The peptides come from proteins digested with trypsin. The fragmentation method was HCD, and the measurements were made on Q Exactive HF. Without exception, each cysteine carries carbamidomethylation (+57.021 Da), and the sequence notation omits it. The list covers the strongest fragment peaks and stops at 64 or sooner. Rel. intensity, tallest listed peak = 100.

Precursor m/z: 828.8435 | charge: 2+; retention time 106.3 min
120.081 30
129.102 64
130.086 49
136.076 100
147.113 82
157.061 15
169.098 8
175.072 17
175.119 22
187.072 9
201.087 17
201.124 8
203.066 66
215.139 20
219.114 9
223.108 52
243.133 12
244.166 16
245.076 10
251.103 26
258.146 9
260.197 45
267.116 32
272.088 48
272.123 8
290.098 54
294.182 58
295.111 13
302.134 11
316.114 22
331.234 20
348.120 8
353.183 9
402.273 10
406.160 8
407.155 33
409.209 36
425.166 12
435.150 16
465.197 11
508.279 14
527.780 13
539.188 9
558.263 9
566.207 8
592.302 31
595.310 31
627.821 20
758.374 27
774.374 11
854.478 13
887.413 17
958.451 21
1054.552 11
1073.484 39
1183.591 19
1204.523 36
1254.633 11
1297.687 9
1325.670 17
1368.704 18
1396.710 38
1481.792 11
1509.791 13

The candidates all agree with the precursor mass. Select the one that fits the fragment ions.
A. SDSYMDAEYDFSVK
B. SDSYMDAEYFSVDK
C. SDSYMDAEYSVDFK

C
Matched b and y ions stand at 9 for A, 9 for B and 12 for C.

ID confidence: 0.99
Peaks accounted for: immonium Y (136.076); y1+ (147.113); b2+ (203.066); y1-H2O+ (129.102); y2+ (294.182); b3+ (290.098); int. SY-CO (223.108); y1-NH3+ (130.086); b3-H2O+ (272.088); y9+ (1073.484); y10+ (1204.523); y3+ (409.209); int. YM-CO (267.116); y5+ (595.310); immonium F (120.081); y6+ (758.374); int. SY (251.103); int. DAE (316.114); y8+ (958.451); int. AE (201.087); y7+ (887.413); a2+ (175.072); b4-H2O+ (435.150); y4+ (508.279); int. YM (295.111); int. SVD (302.134); int. YSVD (465.197); int. DA (187.072)
Likely co-fragmented peptide: EIQVRLDEAEAAALK (2+), giving b2+ (243.133); y2+ (260.197); y3+ (331.234); y4+ (402.273); b7+ (854.478); b9+ (1054.552); b10+ (1183.591); b11+ (1254.633); b12+ (1325.670); b13+ (1396.710); b14+ (1509.791)